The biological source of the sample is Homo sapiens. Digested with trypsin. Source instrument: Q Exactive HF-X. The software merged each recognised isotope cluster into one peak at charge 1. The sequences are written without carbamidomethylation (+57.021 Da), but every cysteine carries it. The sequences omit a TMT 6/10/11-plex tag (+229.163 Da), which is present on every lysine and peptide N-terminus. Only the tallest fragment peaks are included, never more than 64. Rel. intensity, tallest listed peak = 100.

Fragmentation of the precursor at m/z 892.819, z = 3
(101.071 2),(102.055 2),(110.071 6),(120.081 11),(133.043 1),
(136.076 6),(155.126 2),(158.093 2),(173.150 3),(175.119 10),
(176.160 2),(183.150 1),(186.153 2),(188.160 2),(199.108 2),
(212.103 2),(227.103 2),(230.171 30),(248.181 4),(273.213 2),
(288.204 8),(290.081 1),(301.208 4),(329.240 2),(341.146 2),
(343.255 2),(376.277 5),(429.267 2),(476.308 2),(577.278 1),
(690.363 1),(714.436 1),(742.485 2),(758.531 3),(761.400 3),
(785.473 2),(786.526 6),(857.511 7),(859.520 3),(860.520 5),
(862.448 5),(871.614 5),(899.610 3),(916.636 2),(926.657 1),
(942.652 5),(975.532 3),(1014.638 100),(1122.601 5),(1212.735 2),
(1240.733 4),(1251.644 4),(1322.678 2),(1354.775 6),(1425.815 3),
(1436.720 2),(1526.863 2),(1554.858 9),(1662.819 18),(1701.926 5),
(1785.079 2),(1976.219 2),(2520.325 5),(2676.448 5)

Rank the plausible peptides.
AQKIDPENAEFLTALCELR, 0.99

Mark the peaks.
y1 at 175.119 | y2 at 288.204 | y4 at 577.278 | y5 at 690.363 | y6 at 761.400 | y7 at 862.448 | y8 at 975.532 | y9 at 1122.601 | y10 at 1251.644 | y11 at 1322.678 | y12 at 1436.720 | y14 at 1662.819 | b1 at 301.208 | b2 at 429.267 | b3 at 786.526 | b4 at 899.610 | b5 at 1014.638 | b7 at 1240.733 | b8 at 1354.775 | b9 at 1425.815 | b10 at 1554.858 | b11 at 1701.926 | y1-NH3 at 158.093 | a1 at 273.213 | a3 at 758.531 | a4 at 871.614 | a7 at 1212.735 | a10 at 1526.863 | precursor at 2676.448 | internal PE-CO at 199.108 | internal PE at 227.103 | internal CE at 290.081 | internal PEN at 341.146 | internal QKID at 714.436 | immonium Q at 101.071 | immonium E at 102.055 | immonium F at 120.081 | immonium C(cam) at 133.043 | whole tag at 230.171

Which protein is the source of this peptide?
Interferon-induced protein with tetratricopeptide repeats 5 (IFIT5, Q13325), residues 461 to 479.

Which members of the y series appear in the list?
y1, y2, y4, y5, y6, y7, y8, y9, y10, y11, y12 and y14.

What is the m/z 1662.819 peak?
The m/z 1662.819 peak is y14, meaning the last 14 residues (PENAEFLTALCELR), charge 1+.

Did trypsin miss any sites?
Missed cleavages: 1; C-terminal to K3.